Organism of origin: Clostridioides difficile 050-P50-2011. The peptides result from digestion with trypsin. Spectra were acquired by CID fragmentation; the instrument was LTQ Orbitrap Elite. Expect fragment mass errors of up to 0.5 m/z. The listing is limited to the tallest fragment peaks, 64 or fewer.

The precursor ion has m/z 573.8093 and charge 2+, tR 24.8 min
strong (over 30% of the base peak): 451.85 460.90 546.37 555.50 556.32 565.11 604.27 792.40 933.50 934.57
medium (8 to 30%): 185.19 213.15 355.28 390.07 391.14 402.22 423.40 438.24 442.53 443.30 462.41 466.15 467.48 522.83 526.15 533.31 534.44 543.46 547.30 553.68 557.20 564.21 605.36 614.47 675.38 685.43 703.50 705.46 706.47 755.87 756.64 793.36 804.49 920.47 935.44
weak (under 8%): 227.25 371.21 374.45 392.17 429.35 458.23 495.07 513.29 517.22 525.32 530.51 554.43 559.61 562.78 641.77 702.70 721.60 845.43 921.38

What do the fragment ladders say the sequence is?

A precursor at m/z 573.8093 with charge 2+ means a neutral mass of 1145.604 Da.

y series, C-terminal residue first, counted from water plus a proton (19.018):
y? 391.14: +372.12 = possibly W + W
y? 462.41: +71.27 = A
y? 533.31: +70.90 = A
y? 604.27: +70.96 = A
y? 705.46: +101.19 = T
y? 792.40: +86.94 = S
y? 920.47: +128.07 = K/Q
Final y -> MH+: 226.14 = maybe E + P, or L/I + L/I; order not shown

Here is the b series, read from the N-terminus and starting from a proton (1.007):
b2 227.25: +226.24 = maybe E + P, or L/I + L/I; order not shown
b3 355.28: +128.03 = K/Q
b4 442.53: +87.25 = S
b5 543.46: +100.93 = T
b6 614.47: +71.01 = A
b7 685.43: +70.96 = A
b8 756.64: +71.21 = A
Last b ion to whole peptide (MH+, less water): 371.96 = possibly W + W

What the steps support is [226.24 Da](K/Q)STAAA[372.12 Da]; they leave the rest open.

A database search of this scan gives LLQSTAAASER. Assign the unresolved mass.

Gap 226.24 -> LL (226.168)
Gap 372.12 -> SER (372.176)
Whole peptide: calculated 1145.604 Da, measured 1145.604.

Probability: 0.99
Peak assignments: 391.14 -> y3, 462.41 -> y4, 533.31 -> y5, 604.27 -> y6, 705.46 -> y7, 792.40 -> y8, 920.47 -> y9, 460.90 -> y9^2, 517.22 -> y10^2, 227.25 -> b2, 355.28 -> b3, 442.53 -> b4, 543.46 -> b5, 614.47 -> b6, 685.43 -> b7, 756.64 -> b8, 525.32 -> b5-H2O, 565.11 -> parent-H2O^2, 392.17 -> y3 13C, 534.44 -> y5 13C, 605.36 -> y6 13C, 706.47 -> y7 13C, 793.36 -> y8 13C, 921.38 -> y9 13C